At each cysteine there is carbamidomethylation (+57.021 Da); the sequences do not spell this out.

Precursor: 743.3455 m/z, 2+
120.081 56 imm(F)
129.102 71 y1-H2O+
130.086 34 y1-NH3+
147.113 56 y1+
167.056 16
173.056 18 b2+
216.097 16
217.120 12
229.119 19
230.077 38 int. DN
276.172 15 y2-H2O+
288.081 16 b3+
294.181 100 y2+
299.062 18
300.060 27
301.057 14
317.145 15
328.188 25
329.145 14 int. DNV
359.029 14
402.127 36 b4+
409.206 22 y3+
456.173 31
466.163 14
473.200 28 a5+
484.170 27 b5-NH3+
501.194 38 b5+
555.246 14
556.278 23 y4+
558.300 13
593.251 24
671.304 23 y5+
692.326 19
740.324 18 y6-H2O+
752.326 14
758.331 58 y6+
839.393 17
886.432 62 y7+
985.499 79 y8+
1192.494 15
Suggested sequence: GDDNVVKSDFDFK, confident
Modified residues: none
Theoretical neutral mass: 1484.6783 Da
Error: -1.3 ppm
Cleavages seen: 11 of 12
Taxon: Loxodonta africana
Measured neutral mass: 1484.676 Da

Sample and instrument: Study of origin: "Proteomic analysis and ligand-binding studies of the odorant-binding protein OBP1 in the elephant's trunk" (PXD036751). Organism of origin: Loxodonta africana. The peptides result from digestion with trypsin. Acquisition: HCD on Q Exactive Plus.